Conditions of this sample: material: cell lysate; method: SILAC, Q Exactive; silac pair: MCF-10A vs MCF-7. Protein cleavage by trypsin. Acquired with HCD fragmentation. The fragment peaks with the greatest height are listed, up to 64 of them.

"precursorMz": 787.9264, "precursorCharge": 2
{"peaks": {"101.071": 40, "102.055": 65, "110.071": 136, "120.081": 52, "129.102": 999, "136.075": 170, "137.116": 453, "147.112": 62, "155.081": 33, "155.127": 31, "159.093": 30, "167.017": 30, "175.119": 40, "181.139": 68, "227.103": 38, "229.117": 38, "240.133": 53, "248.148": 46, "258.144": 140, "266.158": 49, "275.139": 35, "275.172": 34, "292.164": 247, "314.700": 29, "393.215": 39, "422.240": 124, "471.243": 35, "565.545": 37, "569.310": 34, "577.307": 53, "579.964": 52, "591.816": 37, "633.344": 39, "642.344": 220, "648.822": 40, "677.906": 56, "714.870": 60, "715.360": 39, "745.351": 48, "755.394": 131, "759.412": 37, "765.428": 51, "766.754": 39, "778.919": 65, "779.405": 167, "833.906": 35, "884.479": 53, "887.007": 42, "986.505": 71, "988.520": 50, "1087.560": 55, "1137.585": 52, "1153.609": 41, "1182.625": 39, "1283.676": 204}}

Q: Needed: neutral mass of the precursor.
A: Neutral mass: 1573.838 Da; formula: (m/z − 1.00728) × 2.

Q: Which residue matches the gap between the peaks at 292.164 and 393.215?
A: Observed difference: 101.051. Matching residue: threonine (T). Residue mass: 101.048.

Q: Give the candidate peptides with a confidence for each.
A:
#1 YKTGKNKWFFQK, 0.99

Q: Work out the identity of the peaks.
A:
- y1+, 147.112
- y2+, 275.172
- y3+, 422.240
- y4+, 569.310
- y5+, 755.394
- y9+, 1182.625
- y9++, 591.816
- y10+, 1283.676
- y10++, 642.344
- b2+, 292.164
- b3+, 393.215
- b9+, 1153.609
- b9++, 577.307
- b11++, 714.870
- y1-H2O+, 129.102
- y2-NH3+, 258.144
- y10-H2O++, 633.344
- b2-NH3+, 275.139
- b8-H2O+, 988.520
- precursor-H2O++, 778.919
- precursor-NH3++, 779.405
- immonium Q, 101.071
- immonium F, 120.081
- immonium Y, 136.075
- immonium W, 159.093